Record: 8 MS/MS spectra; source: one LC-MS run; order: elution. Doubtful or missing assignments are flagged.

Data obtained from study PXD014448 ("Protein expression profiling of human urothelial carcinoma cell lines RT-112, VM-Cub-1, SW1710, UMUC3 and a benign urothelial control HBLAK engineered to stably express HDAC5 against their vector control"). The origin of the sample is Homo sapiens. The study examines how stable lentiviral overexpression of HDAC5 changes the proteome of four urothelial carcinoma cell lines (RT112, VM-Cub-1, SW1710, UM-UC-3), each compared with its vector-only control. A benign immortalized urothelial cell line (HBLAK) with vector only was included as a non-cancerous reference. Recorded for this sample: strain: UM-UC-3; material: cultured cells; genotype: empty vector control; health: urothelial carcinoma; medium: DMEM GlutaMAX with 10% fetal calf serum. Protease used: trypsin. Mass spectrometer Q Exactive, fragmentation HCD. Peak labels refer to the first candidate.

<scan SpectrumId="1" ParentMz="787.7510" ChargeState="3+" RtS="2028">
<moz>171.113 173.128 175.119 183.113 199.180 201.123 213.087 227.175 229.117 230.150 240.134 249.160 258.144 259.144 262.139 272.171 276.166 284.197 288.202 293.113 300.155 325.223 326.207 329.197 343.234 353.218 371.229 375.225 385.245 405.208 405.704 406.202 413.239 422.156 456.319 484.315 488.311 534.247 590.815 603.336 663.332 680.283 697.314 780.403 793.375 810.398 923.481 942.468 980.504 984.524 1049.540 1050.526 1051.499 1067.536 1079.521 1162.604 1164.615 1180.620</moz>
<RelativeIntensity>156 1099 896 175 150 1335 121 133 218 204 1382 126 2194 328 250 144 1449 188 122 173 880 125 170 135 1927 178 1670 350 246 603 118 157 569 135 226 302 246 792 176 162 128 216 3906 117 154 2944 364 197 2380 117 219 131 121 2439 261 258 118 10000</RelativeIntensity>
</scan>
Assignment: no reliable match

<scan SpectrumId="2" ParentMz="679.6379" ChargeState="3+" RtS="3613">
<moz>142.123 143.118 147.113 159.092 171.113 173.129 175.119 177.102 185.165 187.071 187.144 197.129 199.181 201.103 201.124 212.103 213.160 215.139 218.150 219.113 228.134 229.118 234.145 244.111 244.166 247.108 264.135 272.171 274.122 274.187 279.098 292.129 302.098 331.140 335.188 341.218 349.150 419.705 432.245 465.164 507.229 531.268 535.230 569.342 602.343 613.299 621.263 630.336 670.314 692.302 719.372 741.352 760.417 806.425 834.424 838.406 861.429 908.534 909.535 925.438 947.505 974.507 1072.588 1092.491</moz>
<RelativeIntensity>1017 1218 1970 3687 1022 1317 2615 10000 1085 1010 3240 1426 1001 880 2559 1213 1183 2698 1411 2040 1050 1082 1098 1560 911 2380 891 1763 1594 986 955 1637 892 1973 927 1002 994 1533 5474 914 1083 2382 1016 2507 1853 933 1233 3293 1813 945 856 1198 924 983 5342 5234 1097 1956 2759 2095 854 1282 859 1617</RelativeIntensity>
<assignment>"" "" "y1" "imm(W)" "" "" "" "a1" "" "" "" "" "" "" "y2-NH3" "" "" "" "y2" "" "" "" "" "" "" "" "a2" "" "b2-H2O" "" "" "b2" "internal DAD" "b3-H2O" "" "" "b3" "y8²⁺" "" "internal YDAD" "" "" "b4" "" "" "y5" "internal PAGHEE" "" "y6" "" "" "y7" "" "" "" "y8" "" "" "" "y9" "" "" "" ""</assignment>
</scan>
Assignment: [Carbamidomethyl]-FSGWYDADLSPAGHEEAK (confidence 75%)

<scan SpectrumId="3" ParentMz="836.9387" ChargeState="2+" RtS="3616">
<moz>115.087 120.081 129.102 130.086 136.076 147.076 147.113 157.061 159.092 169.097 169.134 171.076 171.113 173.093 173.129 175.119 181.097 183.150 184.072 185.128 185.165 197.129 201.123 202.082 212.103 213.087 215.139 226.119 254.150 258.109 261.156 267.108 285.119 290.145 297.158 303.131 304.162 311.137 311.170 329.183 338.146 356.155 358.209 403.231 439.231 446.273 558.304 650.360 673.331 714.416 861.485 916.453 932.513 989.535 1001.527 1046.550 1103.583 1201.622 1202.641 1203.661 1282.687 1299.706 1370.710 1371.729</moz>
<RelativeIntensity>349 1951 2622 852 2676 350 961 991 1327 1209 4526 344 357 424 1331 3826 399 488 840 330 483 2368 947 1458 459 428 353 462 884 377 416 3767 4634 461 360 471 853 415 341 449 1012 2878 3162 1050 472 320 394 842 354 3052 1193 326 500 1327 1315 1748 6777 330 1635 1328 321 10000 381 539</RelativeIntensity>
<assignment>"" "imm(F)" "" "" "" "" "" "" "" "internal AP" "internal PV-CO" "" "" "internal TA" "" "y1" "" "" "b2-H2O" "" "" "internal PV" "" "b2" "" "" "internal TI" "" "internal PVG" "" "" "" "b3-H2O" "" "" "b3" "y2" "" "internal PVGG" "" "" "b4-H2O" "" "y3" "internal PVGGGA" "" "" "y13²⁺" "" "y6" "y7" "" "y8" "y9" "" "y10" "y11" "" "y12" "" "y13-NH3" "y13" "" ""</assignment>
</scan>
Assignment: [Carbamidomethyl]-GSTAPVGGGAFPTIVER (confidence 70%)

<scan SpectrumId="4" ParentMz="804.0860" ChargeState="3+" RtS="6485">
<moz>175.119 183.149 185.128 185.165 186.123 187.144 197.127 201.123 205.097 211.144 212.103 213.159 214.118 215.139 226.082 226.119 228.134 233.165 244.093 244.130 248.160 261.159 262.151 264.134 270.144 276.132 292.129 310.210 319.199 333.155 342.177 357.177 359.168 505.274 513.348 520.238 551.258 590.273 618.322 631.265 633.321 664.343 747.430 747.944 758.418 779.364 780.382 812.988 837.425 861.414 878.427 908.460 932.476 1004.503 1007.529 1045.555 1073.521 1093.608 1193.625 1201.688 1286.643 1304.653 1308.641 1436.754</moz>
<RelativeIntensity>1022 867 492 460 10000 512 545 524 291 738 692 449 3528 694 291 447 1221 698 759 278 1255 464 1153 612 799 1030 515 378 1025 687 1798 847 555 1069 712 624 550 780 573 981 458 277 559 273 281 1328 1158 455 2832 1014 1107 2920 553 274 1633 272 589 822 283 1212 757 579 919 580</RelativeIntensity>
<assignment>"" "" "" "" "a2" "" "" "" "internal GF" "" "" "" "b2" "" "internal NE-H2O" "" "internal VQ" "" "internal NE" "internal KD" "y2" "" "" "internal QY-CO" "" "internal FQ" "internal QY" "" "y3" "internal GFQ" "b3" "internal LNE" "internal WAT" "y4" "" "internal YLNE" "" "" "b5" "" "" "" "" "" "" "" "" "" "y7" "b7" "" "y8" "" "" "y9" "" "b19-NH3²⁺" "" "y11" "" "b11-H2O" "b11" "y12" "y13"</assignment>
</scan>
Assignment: [Carbamidomethyl]-GVQYLNEIKDSVVAGFQWATK (confidence 75%)

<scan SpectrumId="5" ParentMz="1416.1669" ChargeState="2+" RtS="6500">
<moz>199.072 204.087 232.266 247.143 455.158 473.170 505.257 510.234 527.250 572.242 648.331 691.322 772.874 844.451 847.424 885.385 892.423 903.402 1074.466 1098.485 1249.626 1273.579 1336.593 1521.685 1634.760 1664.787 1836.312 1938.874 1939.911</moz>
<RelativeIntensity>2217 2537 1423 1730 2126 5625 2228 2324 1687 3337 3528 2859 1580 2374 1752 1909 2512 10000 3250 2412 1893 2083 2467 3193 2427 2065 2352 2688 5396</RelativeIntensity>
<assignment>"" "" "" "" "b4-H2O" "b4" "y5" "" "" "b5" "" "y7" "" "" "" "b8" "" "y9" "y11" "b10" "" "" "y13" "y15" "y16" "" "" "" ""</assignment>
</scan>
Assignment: C[Pyro-carbamidomethyl]ISEVQANNVVLGQYVGNPDGEGEATK (confidence 35%)

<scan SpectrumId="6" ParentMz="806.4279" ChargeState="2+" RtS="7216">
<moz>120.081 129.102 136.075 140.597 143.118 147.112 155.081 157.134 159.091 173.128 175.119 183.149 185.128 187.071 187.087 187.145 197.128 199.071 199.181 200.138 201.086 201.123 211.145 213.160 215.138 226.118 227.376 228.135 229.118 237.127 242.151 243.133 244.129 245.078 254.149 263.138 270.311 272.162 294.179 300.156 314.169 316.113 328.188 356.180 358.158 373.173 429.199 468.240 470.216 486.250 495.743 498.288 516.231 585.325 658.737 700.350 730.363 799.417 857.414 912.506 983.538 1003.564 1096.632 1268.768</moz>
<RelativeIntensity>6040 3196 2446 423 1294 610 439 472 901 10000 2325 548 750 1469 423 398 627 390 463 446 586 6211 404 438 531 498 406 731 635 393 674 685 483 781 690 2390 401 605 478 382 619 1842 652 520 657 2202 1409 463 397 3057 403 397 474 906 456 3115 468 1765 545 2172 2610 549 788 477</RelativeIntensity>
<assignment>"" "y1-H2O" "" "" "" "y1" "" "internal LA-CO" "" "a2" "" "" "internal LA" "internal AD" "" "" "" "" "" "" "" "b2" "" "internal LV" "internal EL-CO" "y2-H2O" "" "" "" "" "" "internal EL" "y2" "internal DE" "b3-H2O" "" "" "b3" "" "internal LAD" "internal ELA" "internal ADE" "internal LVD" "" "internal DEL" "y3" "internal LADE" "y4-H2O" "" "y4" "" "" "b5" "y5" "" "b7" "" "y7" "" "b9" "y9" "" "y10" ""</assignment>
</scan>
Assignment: SLADELALVDVLED[Dehydrated]K (confidence 85%)

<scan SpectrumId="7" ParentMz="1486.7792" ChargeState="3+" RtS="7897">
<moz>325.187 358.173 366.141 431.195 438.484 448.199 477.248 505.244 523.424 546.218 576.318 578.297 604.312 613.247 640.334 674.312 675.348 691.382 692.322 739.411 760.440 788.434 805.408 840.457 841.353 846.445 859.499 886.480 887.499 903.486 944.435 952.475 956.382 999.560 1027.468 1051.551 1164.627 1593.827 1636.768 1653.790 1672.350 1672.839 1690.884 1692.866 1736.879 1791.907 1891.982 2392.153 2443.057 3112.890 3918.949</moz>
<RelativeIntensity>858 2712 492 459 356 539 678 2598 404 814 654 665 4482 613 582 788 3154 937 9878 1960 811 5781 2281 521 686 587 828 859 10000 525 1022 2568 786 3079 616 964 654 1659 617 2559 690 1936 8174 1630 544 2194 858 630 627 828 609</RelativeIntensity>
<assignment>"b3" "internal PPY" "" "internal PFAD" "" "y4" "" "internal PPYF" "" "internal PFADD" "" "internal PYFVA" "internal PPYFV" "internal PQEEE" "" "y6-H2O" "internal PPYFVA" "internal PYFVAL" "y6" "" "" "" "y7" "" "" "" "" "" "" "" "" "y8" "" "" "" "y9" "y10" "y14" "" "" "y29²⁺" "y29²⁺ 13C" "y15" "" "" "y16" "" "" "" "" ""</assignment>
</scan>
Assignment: NIPPYFVALVPQEEELDDQKIQVTPPGFQLVFLPFADDK at M+1 (confidence 75%); alternatively NIPPYFVALVPQ[Deamidated]EEELDDQKIQVTPPGFQLVFLPFADDK (confidence 5%); alternatively NIPPYFVALVPQEEELDDQ[Deamidated]KIQVTPPGFQLVFLPFADDK (confidence 5%)

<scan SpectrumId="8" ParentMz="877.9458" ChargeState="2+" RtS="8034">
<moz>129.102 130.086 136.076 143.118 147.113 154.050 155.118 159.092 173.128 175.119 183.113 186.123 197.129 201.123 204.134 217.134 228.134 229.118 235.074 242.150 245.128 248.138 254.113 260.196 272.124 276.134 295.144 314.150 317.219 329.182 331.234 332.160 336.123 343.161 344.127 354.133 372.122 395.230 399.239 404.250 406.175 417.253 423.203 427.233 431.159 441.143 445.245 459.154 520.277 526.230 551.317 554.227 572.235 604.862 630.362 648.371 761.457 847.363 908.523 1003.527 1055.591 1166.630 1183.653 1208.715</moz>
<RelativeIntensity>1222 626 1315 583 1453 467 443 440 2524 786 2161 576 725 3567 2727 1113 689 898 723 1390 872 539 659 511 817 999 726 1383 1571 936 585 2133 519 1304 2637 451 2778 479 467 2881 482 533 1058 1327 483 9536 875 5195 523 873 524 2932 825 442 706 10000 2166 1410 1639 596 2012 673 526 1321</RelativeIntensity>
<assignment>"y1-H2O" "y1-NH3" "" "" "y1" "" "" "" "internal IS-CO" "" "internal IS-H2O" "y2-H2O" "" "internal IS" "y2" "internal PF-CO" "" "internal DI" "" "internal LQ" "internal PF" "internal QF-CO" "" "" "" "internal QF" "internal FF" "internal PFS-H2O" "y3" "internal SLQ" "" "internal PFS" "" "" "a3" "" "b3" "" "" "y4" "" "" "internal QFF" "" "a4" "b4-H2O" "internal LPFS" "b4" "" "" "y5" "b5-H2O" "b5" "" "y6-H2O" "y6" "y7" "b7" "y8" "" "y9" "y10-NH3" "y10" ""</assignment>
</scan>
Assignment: C[Pyro-carbamidomethyl]DISLQFFLPFSLGK (confidence 70%)